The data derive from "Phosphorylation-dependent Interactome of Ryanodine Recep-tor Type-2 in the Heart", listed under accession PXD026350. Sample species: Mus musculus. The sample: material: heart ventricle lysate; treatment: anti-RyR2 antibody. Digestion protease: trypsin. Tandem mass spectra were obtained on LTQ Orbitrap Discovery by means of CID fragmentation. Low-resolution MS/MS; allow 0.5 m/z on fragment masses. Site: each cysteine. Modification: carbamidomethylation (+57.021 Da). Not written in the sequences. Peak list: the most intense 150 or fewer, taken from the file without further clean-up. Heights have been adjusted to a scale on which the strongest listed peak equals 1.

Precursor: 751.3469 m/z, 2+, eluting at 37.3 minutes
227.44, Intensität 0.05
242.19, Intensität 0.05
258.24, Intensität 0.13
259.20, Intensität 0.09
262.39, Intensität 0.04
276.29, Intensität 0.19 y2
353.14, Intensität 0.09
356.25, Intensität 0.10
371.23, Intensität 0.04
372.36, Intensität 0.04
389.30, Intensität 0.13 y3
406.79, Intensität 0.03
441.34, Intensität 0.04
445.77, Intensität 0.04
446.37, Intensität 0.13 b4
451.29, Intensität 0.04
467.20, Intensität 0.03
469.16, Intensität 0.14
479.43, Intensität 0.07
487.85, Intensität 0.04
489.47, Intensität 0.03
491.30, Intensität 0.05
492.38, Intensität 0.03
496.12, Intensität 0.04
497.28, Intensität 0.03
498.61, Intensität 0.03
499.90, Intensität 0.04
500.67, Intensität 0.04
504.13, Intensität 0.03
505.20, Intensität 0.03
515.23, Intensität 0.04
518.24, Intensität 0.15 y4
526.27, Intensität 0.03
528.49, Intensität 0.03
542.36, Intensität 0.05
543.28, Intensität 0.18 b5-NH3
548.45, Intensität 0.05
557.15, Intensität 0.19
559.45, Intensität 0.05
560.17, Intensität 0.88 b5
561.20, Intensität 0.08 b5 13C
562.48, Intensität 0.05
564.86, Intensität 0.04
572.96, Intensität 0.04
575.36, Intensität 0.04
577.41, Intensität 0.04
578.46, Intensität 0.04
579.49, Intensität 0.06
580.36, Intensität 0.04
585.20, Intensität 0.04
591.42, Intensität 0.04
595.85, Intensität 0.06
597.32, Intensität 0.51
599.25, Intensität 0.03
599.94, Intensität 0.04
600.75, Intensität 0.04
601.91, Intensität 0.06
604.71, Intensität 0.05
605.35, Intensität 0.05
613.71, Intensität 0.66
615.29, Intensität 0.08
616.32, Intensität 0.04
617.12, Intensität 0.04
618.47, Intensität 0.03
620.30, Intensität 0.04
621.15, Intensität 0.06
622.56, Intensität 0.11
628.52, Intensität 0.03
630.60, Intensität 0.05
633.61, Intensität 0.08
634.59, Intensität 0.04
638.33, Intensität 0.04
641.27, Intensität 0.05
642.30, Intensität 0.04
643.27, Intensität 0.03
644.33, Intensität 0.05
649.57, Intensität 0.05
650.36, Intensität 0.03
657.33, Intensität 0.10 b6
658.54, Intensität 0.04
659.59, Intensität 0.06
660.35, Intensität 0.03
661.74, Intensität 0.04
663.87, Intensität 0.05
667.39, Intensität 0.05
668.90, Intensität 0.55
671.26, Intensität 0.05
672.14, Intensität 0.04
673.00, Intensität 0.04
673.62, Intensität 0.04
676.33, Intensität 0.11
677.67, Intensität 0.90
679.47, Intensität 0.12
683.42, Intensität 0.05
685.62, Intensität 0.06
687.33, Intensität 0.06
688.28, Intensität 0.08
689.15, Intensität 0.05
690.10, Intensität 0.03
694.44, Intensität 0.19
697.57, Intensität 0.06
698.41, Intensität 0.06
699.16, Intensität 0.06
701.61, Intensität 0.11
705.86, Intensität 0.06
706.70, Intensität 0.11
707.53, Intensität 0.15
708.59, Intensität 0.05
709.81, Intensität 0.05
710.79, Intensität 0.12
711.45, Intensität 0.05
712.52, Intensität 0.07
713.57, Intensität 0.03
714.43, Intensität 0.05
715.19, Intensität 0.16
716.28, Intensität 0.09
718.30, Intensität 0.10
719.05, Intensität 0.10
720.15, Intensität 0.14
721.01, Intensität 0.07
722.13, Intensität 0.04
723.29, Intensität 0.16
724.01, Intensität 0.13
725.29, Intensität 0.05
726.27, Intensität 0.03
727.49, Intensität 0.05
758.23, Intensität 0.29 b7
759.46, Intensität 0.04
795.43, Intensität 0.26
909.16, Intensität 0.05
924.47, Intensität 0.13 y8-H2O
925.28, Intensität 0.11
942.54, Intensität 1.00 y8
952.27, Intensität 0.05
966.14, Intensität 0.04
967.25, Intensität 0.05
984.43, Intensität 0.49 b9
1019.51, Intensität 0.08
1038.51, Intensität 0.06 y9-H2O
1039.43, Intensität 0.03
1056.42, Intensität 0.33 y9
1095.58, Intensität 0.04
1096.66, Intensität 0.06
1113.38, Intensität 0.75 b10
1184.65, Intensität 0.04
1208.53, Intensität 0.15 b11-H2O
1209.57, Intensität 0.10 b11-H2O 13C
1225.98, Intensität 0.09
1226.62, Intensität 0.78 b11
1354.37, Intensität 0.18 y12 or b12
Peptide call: M(+15.99)LGQNPTPEELQE (very high)
PTMs: oxidation on M1
Mass error: +1.7 ppm
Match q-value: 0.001
Protein's organism: Mus musculus
Cleavage: one end was not made by the enzyme
Order not shown by the fragments: M1-Q4, P8-E9, Q12-E13